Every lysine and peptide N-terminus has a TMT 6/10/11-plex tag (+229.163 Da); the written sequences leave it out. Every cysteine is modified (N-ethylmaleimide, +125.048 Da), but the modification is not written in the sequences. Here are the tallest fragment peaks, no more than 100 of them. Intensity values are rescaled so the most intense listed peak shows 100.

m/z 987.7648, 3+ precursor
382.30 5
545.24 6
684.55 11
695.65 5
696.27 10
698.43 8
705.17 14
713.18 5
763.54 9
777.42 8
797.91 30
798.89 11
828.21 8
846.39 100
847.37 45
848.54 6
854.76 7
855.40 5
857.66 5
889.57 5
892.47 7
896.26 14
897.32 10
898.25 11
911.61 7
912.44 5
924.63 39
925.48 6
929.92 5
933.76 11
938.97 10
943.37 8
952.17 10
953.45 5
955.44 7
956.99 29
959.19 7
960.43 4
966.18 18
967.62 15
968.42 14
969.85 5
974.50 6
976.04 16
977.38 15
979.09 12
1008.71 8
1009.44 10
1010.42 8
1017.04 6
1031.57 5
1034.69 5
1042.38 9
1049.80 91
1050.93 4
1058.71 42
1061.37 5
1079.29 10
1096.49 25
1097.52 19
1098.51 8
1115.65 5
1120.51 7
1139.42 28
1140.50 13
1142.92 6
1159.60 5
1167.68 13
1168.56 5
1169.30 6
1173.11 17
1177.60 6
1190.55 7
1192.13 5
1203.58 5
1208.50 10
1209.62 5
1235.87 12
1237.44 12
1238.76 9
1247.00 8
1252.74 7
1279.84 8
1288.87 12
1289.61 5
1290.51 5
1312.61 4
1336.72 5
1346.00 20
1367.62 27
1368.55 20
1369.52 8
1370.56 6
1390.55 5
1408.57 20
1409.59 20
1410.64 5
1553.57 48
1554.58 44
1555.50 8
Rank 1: DGSDYEGWCWPGSASYPDFTNPR (firm)
Modified residues: only the fixed ones
Chemical formula: C130[13C]4H178N31[15N]O43S
Error: +5.9 ppm
Bonds covered: 11 of 22
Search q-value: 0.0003
Order not fixed by the main ion series: D1-E6, P11-S13, P17-T20, P22-R23
Peaks accounted for: 846.39 = y7 | 1009.44 = y8 | 1096.49 = y9 | 1408.57 = y13 | 705.17 = y13^2 | 797.91 = y14^2 | 896.26 = b6 | 953.45 = b7 | 1139.42 = b8 | 1367.62 = b9 | 1553.57 = b10 | 777.42 = b10^2 | 898.25 = b13^2 | 933.76 = b14^2 | 977.38 = b15^2 | 1058.71 = b16^2 | 1288.87 = b20^2 | 1346.00 = b21^2 | 1390.55 = y13-18 | 924.63 = b14-18^2 | 1237.44 = y20^2 or y11-17 | 847.37 = y7+i | 897.32 = b6+i | 1010.42 = y8+i | 1097.52 = y9+i | 1140.50 = b8+i | 1368.55 = b9+i | 1409.59 = y13+i | 1554.58 = b10+i

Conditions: Source organism: Mus musculus. Protease used: trypsin. Mass spectrometer: LTQ Orbitrap Velos. Fragmentation method: CID. Expect fragment mass errors of up to 0.5 m/z.